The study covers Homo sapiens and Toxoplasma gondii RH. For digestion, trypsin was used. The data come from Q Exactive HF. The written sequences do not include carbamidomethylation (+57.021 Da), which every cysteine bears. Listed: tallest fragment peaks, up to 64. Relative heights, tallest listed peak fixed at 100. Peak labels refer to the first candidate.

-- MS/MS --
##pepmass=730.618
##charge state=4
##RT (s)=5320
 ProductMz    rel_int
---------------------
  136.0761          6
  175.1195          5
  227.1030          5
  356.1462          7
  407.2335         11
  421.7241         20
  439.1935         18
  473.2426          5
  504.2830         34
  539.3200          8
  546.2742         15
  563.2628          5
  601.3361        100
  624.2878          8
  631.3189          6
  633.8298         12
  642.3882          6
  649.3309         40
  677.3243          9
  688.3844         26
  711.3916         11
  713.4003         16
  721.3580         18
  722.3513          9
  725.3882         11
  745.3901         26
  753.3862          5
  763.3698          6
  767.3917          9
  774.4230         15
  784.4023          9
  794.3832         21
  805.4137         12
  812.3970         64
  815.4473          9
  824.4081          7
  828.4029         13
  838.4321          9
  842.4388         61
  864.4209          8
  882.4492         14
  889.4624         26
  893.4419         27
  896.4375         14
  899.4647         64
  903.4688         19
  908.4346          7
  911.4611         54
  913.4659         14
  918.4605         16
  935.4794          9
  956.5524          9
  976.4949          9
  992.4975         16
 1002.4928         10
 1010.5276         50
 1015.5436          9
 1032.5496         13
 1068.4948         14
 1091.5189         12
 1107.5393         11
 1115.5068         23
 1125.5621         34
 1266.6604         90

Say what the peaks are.
imm(Y) = 136.0761, int PE = 227.1030, int PEE = 356.1462, y3 = 407.2335, y8++ = 421.7241, b4 = 439.1935, y4 = 504.2830, y5 = 601.3361, b17+++ = 631.3189, b6 = 649.3309, b13++ = 725.3882, y7 = 745.3901, a7 = 784.4023, b7-H2O = 794.3832, b7 = 812.3970, b15++ = 838.4321, y8 = 842.4388, y9-NH3 = 882.4492, b8-H2O = 893.4419, y9 = 899.4647, b8 = 911.4611, b18-NH3++ = 1002.4928, b9 = 1010.5276, b10-H2O = 1107.5393, b10 = 1125.5621

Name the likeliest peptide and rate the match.
1. HTEAPLYVVDKPVPEESEGPGSPPPYK | 0.99

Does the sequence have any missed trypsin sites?
None.

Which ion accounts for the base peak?
The annotation at m/z 601.3361 is y5, which stands for the last 5 residues (PPPYK), charge 1+.